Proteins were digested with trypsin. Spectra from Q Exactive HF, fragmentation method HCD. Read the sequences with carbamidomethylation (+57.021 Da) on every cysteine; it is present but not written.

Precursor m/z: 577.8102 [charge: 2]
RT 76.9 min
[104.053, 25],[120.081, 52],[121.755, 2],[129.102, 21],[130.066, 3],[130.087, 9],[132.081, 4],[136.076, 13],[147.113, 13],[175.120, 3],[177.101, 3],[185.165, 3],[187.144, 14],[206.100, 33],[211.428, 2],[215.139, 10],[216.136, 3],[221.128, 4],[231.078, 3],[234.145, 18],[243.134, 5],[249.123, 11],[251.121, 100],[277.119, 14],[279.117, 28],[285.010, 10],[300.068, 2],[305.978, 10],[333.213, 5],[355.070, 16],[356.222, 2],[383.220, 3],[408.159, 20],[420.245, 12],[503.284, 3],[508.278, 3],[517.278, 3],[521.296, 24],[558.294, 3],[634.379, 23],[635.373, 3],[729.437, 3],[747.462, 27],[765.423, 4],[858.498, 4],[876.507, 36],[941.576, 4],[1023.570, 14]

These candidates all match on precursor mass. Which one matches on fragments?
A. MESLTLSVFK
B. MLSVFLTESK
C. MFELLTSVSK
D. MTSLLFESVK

Answer: C (MFELLTSVSK). Tally of matched b and y ions: 2 for A, 3 for B, 11 for C and 3 for D.

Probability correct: 99%
Ions assigned:
immonium M	104.053
immonium F	120.081
y1-H2O	129.102
y1-NH3	130.087
y1	147.113
internal-LT-CO	187.144
internal-LT	215.139
y2-H2O	216.136
y2	234.145
internal-EL	243.134
internal-FE-CO	249.123
a2	251.121
internal-FE	277.119
b2	279.117
y3	333.213
b3	408.159
y4	420.245
y5-H2O	503.284
y5	521.296
y6	634.379
y7	747.462
y8-H2O	858.498
y8	876.507
y9	1023.570